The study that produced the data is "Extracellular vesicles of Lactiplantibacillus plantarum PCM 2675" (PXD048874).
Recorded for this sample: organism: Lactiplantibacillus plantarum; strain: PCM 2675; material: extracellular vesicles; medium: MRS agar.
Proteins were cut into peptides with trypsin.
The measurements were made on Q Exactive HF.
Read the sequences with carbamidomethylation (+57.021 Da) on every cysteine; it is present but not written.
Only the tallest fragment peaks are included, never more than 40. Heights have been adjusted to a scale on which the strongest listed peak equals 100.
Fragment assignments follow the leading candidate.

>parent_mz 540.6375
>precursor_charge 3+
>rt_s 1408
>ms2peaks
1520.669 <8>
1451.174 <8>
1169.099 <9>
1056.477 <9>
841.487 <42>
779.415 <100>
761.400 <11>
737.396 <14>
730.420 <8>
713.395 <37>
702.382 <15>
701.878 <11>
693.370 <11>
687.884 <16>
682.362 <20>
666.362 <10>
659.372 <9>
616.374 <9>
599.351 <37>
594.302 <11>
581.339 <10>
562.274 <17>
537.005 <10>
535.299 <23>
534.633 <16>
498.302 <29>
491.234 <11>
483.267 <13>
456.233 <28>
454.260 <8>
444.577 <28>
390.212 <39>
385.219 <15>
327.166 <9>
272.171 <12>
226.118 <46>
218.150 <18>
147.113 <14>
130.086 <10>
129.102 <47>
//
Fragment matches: 779.415 is y8; 129.102 is y1-H2O; 841.487 is b7; 390.212 is y8++; 599.351 is b5; 713.395 is b6; 498.302 is b4; 682.362 is y7; 218.150 is y2; 562.274 is internal PAQGHA; 534.633 is prec-H2O+++; 385.219 is b3; 702.382 is b13++ iso1; 737.396 is b14++; 147.113 is y1; 483.267 is y5; 701.878 is b13++; 491.234 is internal PAQGH; 594.302 is y6-NH3; 693.370 is b13-NH3++; 666.362 is b12++; 581.339 is b5-H2O; 130.086 is y1-NH3; 659.372 is y13-NH3++; 454.260 is y9++
Possible identities:
* REVLTNKPAQGHAAK: 99%
PTMs: none
Chemical formula: C69H118N24O21
Monoisotopic mass: 1618.8903 Da
Mass error: +0.2 ppm
Share of listed intensity explained: 71%
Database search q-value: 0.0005